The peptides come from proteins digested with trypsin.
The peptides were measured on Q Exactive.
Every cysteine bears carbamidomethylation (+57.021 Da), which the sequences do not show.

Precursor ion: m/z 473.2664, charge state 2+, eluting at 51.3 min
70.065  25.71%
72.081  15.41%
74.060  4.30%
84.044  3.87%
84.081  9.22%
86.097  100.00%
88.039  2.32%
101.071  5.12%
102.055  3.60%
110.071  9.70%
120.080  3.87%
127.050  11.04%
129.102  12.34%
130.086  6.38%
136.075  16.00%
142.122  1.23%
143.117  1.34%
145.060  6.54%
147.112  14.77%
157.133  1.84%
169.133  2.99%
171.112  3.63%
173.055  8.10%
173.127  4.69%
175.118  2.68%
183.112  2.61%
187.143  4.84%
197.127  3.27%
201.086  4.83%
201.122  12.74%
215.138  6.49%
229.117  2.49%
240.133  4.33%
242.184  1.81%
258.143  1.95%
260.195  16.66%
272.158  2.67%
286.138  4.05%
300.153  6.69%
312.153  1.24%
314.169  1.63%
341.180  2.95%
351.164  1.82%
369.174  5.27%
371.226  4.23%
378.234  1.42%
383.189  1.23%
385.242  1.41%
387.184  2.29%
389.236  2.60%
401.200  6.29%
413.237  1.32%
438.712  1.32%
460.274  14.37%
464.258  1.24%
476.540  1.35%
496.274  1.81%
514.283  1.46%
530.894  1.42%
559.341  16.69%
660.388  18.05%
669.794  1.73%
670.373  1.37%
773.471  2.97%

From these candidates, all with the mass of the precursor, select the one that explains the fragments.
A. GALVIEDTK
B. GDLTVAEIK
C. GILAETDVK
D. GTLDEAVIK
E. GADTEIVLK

GDLTVAEIK (B).

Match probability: 0.99
Fragment ions: 72.08 -> Imm-V; 74.06 -> Imm-T; 84.04 -> Imm-E-H2O; 84.08 -> Imm-K-NH3; 86.10 -> Imm-L/I; 88.04 -> Imm-D; 102.06 -> Imm-E; 129.10 -> y1-H2O; 130.09 -> y1-NH3; 143.12 -> int. VA-CO; 145.06 -> a2; 147.11 -> y1; 171.11 -> int. VA; 173.06 -> b2; 173.13 -> int. TV-CO; 183.11 -> int. TV-H2O; 187.14 -> int. LT-CO; 197.13 -> int. LT-H2O; 201.09 -> int. AE; 201.12 -> int. TV; 215.14 -> int. LT; 229.12 -> int. DL; 242.18 -> y2-H2O; 258.14 -> a3; 260.20 -> y2; 272.16 -> int. TVA; 286.14 -> b3; 300.15 -> int. VAE; 314.17 -> int. AEI; 369.17 -> b4-H2O; 371.23 -> y3-H2O; 378.23 -> y7-H2O++; 385.24 -> int. LTVA; 387.18 -> b4; 389.24 -> y3; 401.20 -> int. TVAE; 413.24 -> int. VAEI; 460.27 -> y4; 464.26 -> p-H2O++; 559.34 -> y5; 660.39 -> y6; 773.47 -> y7